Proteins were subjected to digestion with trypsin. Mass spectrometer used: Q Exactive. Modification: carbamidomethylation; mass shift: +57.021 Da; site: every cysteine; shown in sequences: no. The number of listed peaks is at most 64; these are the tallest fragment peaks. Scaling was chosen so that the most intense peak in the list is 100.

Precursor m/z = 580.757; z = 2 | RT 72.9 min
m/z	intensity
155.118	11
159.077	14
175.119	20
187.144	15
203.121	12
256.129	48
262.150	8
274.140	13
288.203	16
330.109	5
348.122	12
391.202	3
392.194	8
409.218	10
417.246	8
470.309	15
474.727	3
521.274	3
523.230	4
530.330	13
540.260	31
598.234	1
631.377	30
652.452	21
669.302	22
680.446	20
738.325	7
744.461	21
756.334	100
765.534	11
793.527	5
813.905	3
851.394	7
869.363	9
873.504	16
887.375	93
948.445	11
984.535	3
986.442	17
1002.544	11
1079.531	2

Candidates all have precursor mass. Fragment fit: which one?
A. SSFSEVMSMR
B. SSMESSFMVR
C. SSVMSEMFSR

Final answer: C, SSVMSEMFSR.

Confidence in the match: 99%
Annotation: 175.119: y1 | 256.129: b3-H2O | 262.150: y2 | 274.140: b3 | 330.109: internal MSE-H2O | 348.122: internal MSE | 392.194: y3-NH3 | 409.218: y3 | 523.230: y4-NH3 | 540.260: y4 | 669.302: y5 | 738.325: y6-H2O | 756.334: y6 | 869.363: y7-H2O | 887.375: y7 | 986.442: y8
Another precursor seems to contribute: RLTVPILPNSECTLK, 3+, precursor 580.99. Ions: 470.309: b4 | 521.274: y4 | 680.446: b6 | 793.527: b7 | 851.394: y7 | 948.445: y8